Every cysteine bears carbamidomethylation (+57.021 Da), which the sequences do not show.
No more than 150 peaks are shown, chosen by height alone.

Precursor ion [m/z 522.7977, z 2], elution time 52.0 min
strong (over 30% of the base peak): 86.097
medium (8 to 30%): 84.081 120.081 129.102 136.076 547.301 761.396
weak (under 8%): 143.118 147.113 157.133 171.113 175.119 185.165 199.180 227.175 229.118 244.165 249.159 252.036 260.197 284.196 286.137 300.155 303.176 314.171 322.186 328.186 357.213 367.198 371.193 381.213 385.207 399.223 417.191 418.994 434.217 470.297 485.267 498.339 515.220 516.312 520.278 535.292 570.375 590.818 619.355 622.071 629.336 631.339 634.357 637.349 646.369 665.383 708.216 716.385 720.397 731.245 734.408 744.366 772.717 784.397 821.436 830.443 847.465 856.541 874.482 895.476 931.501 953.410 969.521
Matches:
  LGLDVIMQR, almost certain
Theoretical neutral mass: 1043.5798 Da
Explained intensity: 63%
Bond coverage: 8 of 8
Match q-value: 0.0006
Neutral mass: 1043.581 Da
Residues the ladder does not order: none
Ion assignments: 175.12 [y1 +R], 303.18 [y2 +Q], 434.22 [y3 +M], 547.30 [y4 +I], 646.37 [y5 +V], 761.40 [y6 +D], 874.48 [y7 +L], 931.50 [y8 +G], 171.11 [b2 +LG], 284.20 [b3 +L], 399.22 [b4 +D], 417.19 [y3-NH3], 629.34 [y5-NH3], 744.37 [y6-NH3], 381.21 [b4-H2O], 143.12 [a2], 229.12 [internal LD], 286.14 [internal GLD], 328.19 [internal LDV], 385.21 [internal GLDV], 86.10 [imm(L/I)]

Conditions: Proteins were proteolysed with trypsin. Acquired on Q Exactive HF.